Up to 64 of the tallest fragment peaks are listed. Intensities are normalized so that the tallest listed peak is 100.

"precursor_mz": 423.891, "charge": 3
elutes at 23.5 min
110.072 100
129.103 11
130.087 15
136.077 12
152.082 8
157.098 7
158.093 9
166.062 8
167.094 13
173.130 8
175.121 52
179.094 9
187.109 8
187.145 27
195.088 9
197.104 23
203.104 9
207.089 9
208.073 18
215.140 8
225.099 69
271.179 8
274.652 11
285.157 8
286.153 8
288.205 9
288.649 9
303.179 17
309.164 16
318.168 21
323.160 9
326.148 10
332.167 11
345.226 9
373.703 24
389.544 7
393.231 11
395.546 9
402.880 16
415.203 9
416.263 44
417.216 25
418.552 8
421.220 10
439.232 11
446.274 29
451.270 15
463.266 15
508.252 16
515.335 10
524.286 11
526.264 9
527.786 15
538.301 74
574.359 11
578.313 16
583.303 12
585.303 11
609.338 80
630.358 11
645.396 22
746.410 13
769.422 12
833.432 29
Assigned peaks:
mz,ion
175.121,y1 +R
288.205,y2 +L
345.226,y3 +G
446.274,y4 +T
769.422,y7 +PPE
463.266,y8++ +R
527.786,y9++ +E
578.313,y10++ +T
158.093,y1-NH3
271.179,y2-NH3
Hits:
1. NTERPPETGLR [near certain]
Matched intensity: 15%
Backbone bonds with an ion: 8 of 10
Residues whose order the peaks leave open: P5-E7
Probable second peptide in the scan: SHTLSHASYLR/3 at m/z 424.56, with b2 225.099, b3 326.148, b4 439.232, y3 451.270, b5 526.264, y4 538.301, y5 609.338, y7 833.432

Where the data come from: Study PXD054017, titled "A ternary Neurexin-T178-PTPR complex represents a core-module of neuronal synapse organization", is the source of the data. The study covers Mus musculus and Rattus norvegicus. The peptides result from digestion with trypsin. The data were collected using HCD fragmentation.